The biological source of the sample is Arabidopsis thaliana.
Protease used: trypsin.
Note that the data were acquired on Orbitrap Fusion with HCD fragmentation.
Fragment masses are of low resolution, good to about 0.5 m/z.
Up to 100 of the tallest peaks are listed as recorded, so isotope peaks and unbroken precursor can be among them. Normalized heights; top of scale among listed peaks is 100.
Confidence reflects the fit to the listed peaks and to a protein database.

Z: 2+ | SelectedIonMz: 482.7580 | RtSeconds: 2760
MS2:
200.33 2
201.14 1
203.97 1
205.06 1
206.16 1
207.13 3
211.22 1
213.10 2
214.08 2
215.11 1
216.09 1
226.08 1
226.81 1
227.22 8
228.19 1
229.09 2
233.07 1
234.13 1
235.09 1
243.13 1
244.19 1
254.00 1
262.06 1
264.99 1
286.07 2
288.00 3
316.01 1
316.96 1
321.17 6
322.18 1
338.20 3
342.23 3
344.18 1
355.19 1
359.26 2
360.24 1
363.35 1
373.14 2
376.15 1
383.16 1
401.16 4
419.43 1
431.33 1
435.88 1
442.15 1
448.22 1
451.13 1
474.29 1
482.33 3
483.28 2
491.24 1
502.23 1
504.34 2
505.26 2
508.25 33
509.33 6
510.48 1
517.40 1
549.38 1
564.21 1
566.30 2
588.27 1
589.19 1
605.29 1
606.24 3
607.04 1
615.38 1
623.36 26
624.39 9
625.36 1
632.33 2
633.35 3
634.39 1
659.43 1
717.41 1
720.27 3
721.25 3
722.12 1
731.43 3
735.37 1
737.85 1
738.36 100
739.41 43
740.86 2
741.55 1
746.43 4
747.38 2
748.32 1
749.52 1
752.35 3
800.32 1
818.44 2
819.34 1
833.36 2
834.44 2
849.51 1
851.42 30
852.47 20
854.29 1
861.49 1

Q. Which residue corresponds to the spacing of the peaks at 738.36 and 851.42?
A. The residue matching the gap of 113.06 is leucine or isoleucine (L/I), residue mass 113.08.

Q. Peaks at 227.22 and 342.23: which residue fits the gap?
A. A gap of 115.01 fits aspartate (D), residue mass 115.03.

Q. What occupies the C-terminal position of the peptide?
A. R, arginine.

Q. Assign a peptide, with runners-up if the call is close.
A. LLDDGLYR
Conf.: 99%

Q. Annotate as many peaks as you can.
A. b2 = 227.22 | y2-NH3 = 321.17 | y2 = 338.20 | b3 = 342.23 | y4 = 508.25 | y4 iso1 = 509.33 | y5-NH3 = 606.24 | y5-NH3 iso1 = 607.04 | y5 = 623.36 | y5 iso1 = 624.39 | y6-H2O = 720.27 | y6 = 738.36 | y6 iso1 = 739.41 | y7-NH3 = 834.44 | y7 = 851.42 | y7 iso1 = 852.47

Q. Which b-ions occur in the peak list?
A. b2 and b3.

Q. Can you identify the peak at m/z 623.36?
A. At m/z 623.36 the ion is y5, which denotes the last 5 residues (DGLYR), charge 1+.

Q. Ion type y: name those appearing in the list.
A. y2, y4, y5, y6 and y7.